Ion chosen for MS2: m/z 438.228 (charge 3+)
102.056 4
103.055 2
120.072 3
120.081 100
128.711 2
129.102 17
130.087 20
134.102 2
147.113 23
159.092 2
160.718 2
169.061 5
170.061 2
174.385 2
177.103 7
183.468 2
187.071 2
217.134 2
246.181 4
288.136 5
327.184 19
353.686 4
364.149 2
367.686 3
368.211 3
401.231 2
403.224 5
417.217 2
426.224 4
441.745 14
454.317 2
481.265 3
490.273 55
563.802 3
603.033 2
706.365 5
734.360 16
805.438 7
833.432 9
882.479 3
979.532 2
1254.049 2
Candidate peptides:
1. EGFPFREGFVK	0.99
Modifications: none; Calculated monoisotopic mass: 1311.6612 Da; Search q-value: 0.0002; Residues the ladder does not order: E1-G2, E7-F9
Identified fragments:
102.056 4 a_1
103.055 2 ?
120.072 3 ?
120.081 100 imm F
128.711 2 ?
129.102 17 y_1-H2O
130.087 20 y_1-NH3
134.102 2 ?
147.113 23 y_1
159.092 2 ?
160.718 2 ?
169.061 5 b_2-H2O
170.061 2 ?
174.385 2 ?
177.103 7 ?
183.468 2 ?
187.071 2 b_2
217.134 2 ?
246.181 4 y_2
288.136 5 ?
327.184 19 y_8^3
353.686 4 ?
364.149 2 ?
367.686 3 b_6^2
368.211 3 y_6^2
401.231 2 int PFR
403.224 5 ?
417.217 2 ?
426.224 4 ?
441.745 14 y_7^2
454.317 2 ?
481.265 3 y_8-H2O^2
490.273 55 y_8^2
563.802 3 y_9^2
603.033 2 ?
706.365 5 a_6
734.360 16 b_6
805.438 7 ?
833.432 9 ?
882.479 3 y_7
979.532 2 y_8
1254.049 2 ?

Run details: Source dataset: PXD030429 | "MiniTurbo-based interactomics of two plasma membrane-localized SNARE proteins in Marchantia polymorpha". Material from Marchantia polymorpha was analysed. Digestion protease: trypsin. MS instrument: Q Exactive | fragmentation: HCD.